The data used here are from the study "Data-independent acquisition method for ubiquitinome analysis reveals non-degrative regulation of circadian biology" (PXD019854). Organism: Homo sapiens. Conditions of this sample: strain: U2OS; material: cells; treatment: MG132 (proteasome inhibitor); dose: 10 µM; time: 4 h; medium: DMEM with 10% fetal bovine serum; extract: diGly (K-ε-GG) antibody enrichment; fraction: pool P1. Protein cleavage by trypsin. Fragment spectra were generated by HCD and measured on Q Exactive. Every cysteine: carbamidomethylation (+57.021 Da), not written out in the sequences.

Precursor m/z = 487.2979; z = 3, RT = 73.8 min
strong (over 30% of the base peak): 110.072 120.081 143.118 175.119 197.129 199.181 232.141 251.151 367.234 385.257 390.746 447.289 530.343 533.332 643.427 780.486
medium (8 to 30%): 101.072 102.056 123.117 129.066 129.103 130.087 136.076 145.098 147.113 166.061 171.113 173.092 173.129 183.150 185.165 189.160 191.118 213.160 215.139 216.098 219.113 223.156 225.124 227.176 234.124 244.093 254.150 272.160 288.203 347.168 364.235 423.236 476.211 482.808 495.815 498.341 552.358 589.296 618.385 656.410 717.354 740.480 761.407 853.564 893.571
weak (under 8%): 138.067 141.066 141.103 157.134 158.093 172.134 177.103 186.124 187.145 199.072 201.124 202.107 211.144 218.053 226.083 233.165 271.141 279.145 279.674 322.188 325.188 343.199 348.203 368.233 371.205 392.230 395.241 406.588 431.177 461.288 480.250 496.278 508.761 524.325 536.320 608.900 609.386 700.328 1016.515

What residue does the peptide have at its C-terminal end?
Residue: arginine (R).

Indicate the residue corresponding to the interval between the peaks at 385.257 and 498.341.
Here the gap is 113.084, a match for leucine or isoleucine (L/I) with its residue mass of 113.084.

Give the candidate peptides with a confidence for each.
NEILHLK[+114.0429]LPLR
Chance of being right: 0.99
Close rivals: -

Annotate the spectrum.
102.056: imm(E)
110.072: imm(H)
158.093: y1-NH3
175.119: y1
216.098: a2
226.083: b2-H2O
244.093: b2
288.203: y2
368.233: y3-NH3
385.257: y3
495.815: y7++
498.341: y4
552.358: y8++
608.900: y9++
740.480: y5
853.564: y6

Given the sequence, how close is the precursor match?
Error in ppm: +3.3 (calculated m/z 487.2963).